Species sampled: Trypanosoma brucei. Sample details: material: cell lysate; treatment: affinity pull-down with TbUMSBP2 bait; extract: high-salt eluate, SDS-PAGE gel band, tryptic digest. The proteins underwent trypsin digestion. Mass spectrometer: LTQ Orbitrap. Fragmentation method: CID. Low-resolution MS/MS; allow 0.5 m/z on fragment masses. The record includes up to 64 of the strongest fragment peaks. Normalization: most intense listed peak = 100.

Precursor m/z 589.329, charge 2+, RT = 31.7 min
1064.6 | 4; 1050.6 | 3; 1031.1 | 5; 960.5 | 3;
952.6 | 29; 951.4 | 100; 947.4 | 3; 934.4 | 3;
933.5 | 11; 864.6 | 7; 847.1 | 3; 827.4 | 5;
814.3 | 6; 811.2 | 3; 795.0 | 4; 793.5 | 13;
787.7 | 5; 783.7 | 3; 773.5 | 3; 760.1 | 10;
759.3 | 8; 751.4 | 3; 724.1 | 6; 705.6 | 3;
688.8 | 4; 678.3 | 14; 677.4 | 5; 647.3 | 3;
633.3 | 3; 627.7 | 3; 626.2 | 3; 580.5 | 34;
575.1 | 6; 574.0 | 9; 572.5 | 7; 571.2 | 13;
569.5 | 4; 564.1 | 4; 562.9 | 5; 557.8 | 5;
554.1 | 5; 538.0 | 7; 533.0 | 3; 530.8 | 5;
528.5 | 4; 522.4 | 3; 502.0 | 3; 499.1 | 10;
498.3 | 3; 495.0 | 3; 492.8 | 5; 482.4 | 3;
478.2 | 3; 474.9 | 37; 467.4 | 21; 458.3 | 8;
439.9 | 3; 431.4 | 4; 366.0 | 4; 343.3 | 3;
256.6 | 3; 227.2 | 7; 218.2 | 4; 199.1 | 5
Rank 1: ILSADAELFAK (confidence 99%)
Monoisotopic mass: 1176.6390 Da
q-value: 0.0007
Source protein: T-complex protein 1 subunit alpha (Tb11.01.8510, Q381B0)
Interpreted peaks: 951.4 y9 | 580.5 prec-H2O 2+ | 952.6 y9 isotope | 467.4 y9-H2O 2+ | 678.3 y6 | 793.5 y7 | 571.2 b6 | 933.5 y9-H2O | 227.2 b2 | 864.6 y8 | 199.1 a2 | 218.2 y2 | 1064.6 y10 | 960.5 b9 | 482.4 b5-H2O | 478.2 y4